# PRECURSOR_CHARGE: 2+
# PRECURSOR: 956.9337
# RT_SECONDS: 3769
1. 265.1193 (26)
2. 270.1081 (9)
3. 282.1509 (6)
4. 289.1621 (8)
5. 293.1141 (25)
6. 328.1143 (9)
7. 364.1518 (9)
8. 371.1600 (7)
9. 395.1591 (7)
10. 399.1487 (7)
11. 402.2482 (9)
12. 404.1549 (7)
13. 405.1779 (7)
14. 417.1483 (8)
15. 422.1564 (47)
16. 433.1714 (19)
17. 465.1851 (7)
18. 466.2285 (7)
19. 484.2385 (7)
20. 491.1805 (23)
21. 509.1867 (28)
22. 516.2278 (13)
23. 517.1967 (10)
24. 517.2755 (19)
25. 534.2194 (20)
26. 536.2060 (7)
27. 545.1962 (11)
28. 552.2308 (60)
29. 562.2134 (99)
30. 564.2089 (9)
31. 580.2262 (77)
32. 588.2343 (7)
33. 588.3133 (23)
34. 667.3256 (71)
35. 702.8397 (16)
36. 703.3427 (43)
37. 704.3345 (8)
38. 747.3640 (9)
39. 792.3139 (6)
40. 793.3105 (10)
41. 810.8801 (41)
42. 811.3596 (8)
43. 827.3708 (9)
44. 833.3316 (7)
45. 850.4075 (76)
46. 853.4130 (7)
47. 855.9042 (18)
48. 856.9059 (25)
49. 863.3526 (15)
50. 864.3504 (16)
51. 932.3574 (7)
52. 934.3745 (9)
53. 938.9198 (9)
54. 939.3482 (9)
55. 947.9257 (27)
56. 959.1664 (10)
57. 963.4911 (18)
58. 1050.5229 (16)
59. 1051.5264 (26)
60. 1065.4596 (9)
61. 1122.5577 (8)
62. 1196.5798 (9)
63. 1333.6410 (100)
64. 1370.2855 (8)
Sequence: YEESAPDASIFDADINR
Confidence: confident, 99%
Chemical formula: C82H121N21O32
Monoisotopic mass: 1911.8487 Da
Intensity explained: 71%
Observed mass: 1911.853 Da
Residues whose order the peaks leave open: Y1-E2, P6-D7, N16-R17
Fragment matches: y2 +NR (289.1621); y3 +I (402.2482); y4 +D (517.2755); y5 +A (588.3133); y6 +D (703.3427); y7 +F (850.4075); y8 +I (963.4911); y9 +S (1050.5229); y12 +PDA (1333.6410); y12++ (667.3256); y13++ +A (702.8397); y15++ +ES (810.8801); b2 +YE (293.1141); b3 +E (422.1564); b4 +S (509.1867); b5 +A (580.2262); b7 +PD (792.3139); b8 +A (863.3526); b4-H2O (491.1805); b5-H2O (562.2134); b9-H2O (932.3574); a2 (265.1193); a5 (552.2308); precursor-H2O++ (947.9257); internal-SAPD (371.1600); internal-PDASI (484.2385); b8 isotope (864.3504)

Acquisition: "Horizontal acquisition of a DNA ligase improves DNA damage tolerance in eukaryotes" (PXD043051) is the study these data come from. The sample analysed here came from Adineta vaga. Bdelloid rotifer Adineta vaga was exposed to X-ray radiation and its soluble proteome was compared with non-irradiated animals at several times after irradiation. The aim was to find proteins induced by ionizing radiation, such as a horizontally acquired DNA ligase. The digestion used trypsin. These spectra were measured on timsTOF Pro.